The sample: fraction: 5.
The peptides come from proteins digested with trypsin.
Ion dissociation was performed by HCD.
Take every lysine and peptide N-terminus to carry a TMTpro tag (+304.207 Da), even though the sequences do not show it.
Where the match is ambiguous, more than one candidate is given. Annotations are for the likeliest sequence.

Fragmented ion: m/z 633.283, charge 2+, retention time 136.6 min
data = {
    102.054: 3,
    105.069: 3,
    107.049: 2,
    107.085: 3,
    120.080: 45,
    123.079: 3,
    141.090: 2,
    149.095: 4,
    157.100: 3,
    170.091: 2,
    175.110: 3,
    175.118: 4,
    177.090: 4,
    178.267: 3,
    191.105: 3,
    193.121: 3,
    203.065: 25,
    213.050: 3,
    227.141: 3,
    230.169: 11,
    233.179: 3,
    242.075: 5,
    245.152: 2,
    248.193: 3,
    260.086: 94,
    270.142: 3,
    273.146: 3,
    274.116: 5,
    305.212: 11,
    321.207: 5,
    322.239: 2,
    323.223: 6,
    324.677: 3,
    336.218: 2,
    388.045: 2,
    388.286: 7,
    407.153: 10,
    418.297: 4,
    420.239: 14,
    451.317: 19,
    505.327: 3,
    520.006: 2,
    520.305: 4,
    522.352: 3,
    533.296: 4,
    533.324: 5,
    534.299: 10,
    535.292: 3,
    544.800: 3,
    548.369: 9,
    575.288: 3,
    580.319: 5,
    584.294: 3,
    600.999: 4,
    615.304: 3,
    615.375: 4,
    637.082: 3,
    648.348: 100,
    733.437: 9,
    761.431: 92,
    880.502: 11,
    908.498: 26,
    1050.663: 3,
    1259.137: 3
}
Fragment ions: b1 420.239; b2 533.324; b3 648.348; b4 761.431; b5 908.498; y2-H3PO4 203.065; y3-H3PO4 260.086; y4-H3PO4 407.153; a2 505.327; a4 733.437; a5 880.502; precursor-H3PO4++ 584.294; imm. F 120.080; intact tag 305.212
Best hit: DIDLFGS(+79.97)D (0.99)
Modifications: phosphorylation on S7; Calculated monoisotopic mass: 1264.5549 Da; Bond coverage: 5 of 7; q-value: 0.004; Neutral mass: 1264.551 Da; Termini: one end was not made by the enzyme; Order not fixed by the main ion series: G6-D8